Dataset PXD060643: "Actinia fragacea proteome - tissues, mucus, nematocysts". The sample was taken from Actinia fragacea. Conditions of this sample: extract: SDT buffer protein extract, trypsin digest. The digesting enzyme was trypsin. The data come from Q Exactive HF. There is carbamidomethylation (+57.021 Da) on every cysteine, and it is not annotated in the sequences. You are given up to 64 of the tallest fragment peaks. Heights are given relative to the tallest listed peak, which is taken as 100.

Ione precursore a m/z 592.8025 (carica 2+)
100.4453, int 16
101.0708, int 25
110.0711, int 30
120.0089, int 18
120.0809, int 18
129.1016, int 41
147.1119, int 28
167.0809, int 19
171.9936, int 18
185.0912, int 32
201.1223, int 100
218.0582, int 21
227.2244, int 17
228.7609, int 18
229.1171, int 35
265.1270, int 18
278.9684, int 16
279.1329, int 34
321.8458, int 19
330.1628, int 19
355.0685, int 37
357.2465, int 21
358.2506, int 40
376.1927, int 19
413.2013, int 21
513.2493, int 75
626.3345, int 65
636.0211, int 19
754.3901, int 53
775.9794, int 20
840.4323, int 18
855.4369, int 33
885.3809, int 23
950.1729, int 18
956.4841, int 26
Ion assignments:
y3 +NSR: 376.1927
y4 +H: 513.2493
y5 +L: 626.3345
y6 +Q: 754.3901
y7 +T: 855.4369
y8 +T: 956.4841
b2 +DL: 229.1171
b3 +T: 330.1628
b4-H2O: 413.2013
a2: 201.1223
imm(Q): 101.0708
imm(H): 110.0711
Peptide: DLTTQLHNSR (99%)
Formula: C48H81N17O18 | Precursor mass error: -3.5 ppm | Share of listed intensity explained: 49% | Cleavages seen: 6 of 9 | From protein: Major antigen-like (LOC116302485, A0A6P8ILG1) | Location: 2348-2357 | Measured neutral mass: 1183.590 Da | Termini: one end was not made by the enzyme